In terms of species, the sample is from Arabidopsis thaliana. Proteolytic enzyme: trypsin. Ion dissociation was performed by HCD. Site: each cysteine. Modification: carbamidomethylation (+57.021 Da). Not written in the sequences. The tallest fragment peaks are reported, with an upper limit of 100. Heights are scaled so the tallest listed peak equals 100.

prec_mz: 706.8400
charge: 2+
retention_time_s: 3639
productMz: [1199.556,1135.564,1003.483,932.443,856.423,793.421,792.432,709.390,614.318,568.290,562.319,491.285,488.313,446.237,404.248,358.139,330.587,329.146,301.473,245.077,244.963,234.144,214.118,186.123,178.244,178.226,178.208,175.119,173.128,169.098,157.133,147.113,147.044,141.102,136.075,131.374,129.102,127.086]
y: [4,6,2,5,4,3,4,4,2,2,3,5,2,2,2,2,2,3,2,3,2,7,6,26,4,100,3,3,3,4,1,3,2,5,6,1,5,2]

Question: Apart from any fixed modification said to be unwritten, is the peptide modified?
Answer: Yes, specifically oxidation on M6.

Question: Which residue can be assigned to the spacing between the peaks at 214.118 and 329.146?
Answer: Delta = 115.028; match: aspartate (D) (residue mass 115.027).

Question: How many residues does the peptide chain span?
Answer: Peptide length = 13 residues.

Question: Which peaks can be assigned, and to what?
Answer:
- 147.113: y1
- 234.144: y2
- 404.248: y4
- 491.285: y5
- 562.319: y6
- 709.390: y7
- 856.423: y8
- 1199.556: y11
- 214.118: b2
- 329.146: b3
- 129.102: y1-H2O
- 1135.564: y11-CH4SO
- 186.123: a2

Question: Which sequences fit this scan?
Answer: NVDEVM[Oxidation]FASAVSK (secure, 99%)